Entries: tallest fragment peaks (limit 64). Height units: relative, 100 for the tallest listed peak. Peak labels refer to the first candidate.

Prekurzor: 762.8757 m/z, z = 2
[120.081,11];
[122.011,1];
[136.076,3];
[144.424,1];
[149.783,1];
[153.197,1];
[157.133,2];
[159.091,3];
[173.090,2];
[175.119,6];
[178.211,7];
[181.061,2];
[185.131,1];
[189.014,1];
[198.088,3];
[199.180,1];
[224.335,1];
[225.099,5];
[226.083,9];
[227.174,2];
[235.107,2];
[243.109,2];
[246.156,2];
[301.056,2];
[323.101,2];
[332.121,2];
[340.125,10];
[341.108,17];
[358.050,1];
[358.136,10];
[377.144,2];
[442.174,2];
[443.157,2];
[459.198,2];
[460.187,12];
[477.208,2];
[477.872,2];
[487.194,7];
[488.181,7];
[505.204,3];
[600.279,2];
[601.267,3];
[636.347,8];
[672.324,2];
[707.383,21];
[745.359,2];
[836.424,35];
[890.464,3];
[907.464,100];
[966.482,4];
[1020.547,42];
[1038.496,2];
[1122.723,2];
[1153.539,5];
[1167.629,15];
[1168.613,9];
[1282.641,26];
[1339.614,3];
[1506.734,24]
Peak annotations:
175.12  y1 +R
246.16  y2 +A
636.35  y5 +YNI
707.38  y6 +A
836.42  y7 +E
907.46  y8 +A
1020.55  y9 +I
1282.64  y11 +DF
243.11  b2 +QN
358.14  b3 +D
505.20  b4 +F
225.10  b2-H2O
226.08  b2-NH3
340.13  b3-H2O
341.11  b3-NH3
487.19  b4-H2O
488.18  b4-NH3
600.28  b5-H2O
601.27  b5-NH3
477.21  a4
235.11  int AY
377.14  int NDF
120.08  immonium F
136.08  immonium Y
Possible sequences:
1) QNDFIAEAYNIAR (confidence 99%)
Modified residues: none; Formula: C67H101N19O22; Share of listed intensity explained: 72%; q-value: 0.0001; Neutral mass: 1523.737 Da; Stretches of unproven order: Q1-N2, Y9-I11

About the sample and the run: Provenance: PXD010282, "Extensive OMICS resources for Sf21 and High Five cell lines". Organisms in this study: Spodoptera frugiperda and Trichoplusia ni. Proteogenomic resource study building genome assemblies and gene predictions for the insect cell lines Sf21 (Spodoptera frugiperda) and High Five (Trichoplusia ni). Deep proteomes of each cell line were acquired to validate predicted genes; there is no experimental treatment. Sample conditions: strain: High Five; material: cells; extract: tryptic peptides, high pH reversed-phase prefractionated; method: MaxQuant Andromeda peak list, HCD FTMS. Digest: trypsin. Processing: isotope clusters collapsed and converted to charge 1; other peaks left as measured.